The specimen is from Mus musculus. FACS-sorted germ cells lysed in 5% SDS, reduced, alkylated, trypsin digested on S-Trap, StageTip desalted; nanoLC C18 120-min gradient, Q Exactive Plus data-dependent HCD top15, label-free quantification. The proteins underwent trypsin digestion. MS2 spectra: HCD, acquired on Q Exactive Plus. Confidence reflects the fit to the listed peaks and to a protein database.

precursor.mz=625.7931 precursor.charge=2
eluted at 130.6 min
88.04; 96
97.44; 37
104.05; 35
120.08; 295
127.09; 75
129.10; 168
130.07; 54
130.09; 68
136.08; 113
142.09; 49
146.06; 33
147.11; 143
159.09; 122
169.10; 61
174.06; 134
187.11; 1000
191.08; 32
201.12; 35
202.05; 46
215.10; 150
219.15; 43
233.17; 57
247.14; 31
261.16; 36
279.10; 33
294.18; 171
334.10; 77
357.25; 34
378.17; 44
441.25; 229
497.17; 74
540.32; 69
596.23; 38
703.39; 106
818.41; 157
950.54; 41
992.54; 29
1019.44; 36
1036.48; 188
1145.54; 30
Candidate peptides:
1. DVW[Dioxidation]DYVFFK: 0.90
Modifications: dioxidation on W3
Molecular formula: C62H79N11O17
Calculated mass: 1249.5655 Da
Precursor error: +4.9 ppm
Cleavages seen: 7 of 8
Source protein: Leucine--tRNA ligase, cytoplasmic (Lars1, Q8BMJ2)
Position in protein: 635-643
Precursor neutral mass: 1249.572 Da
Peak identities: {"88.04": "a(1)", "120.08": "immonium F", "129.10": "y(1)-18", "130.09": "y(1)-17", "136.08": "immonium Y", "147.11": "y(1)", "159.09": "immonium W", "187.11": "a(2)", "215.10": "b(2)", "219.15": "VF-28 internal", "247.14": "VF internal", "279.10": "DY internal", "294.18": "y(2)", "334.10": "W[Dioxidation]D internal", "378.17": "DYV internal", "441.25": "y(3)", "497.17": "W[Dioxidation]DY internal", "540.32": "y(4)", "596.23": "VW[Dioxidation]DY internal", "703.39": "y(5)", "818.41": "y(6)", "1036.48": "y(7)"}